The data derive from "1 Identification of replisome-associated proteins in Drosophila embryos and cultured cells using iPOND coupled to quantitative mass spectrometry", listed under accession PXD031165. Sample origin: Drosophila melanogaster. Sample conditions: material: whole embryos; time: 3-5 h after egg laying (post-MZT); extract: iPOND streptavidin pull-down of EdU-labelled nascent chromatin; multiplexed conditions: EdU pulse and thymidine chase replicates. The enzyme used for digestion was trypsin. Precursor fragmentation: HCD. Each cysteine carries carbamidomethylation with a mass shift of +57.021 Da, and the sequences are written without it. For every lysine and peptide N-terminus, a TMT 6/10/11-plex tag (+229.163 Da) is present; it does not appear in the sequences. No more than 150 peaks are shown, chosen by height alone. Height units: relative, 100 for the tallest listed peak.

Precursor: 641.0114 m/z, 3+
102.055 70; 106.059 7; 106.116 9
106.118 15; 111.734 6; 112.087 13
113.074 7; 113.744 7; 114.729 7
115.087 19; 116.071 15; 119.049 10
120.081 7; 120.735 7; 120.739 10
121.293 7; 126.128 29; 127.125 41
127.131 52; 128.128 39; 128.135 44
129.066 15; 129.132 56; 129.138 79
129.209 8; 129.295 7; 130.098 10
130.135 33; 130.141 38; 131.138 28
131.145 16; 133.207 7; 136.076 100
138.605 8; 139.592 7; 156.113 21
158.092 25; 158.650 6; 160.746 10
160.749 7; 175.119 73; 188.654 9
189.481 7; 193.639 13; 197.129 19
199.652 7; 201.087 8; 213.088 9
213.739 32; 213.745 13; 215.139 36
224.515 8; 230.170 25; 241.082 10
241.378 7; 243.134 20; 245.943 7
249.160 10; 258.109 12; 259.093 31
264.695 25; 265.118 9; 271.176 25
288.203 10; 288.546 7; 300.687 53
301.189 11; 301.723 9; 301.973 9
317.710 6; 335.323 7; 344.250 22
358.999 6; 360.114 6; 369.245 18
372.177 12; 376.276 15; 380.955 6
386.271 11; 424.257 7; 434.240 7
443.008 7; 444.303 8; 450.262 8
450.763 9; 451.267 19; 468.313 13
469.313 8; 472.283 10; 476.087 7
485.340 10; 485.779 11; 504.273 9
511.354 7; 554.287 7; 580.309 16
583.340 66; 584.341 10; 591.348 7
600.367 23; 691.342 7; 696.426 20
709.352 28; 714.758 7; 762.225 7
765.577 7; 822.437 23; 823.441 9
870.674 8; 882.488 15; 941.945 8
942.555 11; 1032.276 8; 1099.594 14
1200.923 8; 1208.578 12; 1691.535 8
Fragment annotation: 175.119 y1 +R, 288.203 y2 +L, 451.267 y3 +Y, 580.309 y4 +E, 709.352 y5 +E, 822.437 y6 +L, 1208.578 y10, 386.271 b1 +R, 193.639 b1++, 485.340 b2 +V, 600.367 b3 +D, 300.687 b3++, 450.262 b6++ +LEG, 485.779 b7++ +A, 1099.594 b8 +E, 158.092 y1-NH3, 271.176 y2-NH3, 434.240 y3-NH3, 691.342 y5-H2O, 468.313 b2-NH3, 583.340 b3-NH3, 696.426 b4-NH3, 882.488 b6-NH3, 129.066 internal GA, 201.087 internal AE, 215.139 internal LE-CO, 241.082 internal EE-H2O, 243.134 internal LE, 258.109 internal EGA, 259.093 internal EE, 372.177 internal ELE, 102.055 Imm-E, 112.087 Imm-R-NH3, 136.076 Imm-Y, 230.170 cleaved tag, 126.128 reporter, 127.125 reporter, 127.131 reporter, 128.128 reporter, 128.135 reporter, 129.132 reporter, 129.138 reporter, 130.135 reporter, 130.141 reporter, 131.138 reporter, 131.145 reporter, 301.189 b3++ M+1, 450.763 b6++ M+1, 469.313 b2-NH3 M+1, 584.341 b3-NH3 M+1, 823.441 y6 M+1
Proposed peptides:
  RVDLEGAELEEYLR: very high
Modified residues: only the fixed ones
Calculated mass: 1920.0155 Da
Mass error: -1.7 ppm
Intensity explained: 68%
Backbone bonds with an ion: 12 of 13
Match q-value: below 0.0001
Protein: Probable cleavage and polyadenylation specificity factor subunit 2 (Cpsf100, Q9V3D6)
Position in protein: 386-399
Measured neutral mass: 1920.012 Da